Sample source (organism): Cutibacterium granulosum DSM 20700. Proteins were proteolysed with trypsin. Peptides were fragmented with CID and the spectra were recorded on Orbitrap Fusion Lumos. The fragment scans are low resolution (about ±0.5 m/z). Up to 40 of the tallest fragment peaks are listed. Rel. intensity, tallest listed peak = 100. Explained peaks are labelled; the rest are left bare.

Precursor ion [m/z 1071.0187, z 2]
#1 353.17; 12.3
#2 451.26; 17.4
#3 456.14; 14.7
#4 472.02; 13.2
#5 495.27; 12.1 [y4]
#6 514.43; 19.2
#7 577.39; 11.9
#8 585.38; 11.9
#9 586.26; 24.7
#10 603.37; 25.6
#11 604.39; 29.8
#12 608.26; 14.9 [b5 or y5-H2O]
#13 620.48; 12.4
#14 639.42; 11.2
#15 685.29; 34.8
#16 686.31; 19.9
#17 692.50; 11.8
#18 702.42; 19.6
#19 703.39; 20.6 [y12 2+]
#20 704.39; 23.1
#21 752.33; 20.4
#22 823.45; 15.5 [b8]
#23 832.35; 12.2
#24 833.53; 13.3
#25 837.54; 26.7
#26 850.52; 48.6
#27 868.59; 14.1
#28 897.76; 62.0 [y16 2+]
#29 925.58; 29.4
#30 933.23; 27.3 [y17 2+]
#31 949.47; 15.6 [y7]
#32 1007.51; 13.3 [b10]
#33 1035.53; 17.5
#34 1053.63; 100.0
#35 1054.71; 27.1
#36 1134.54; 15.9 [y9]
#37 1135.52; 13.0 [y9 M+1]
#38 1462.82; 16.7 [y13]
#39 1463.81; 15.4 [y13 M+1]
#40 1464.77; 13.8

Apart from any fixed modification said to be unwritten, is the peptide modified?
The answer is no.

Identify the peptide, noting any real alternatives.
{"YIAPYAGSAIGQHWMYQGK": "near certain"}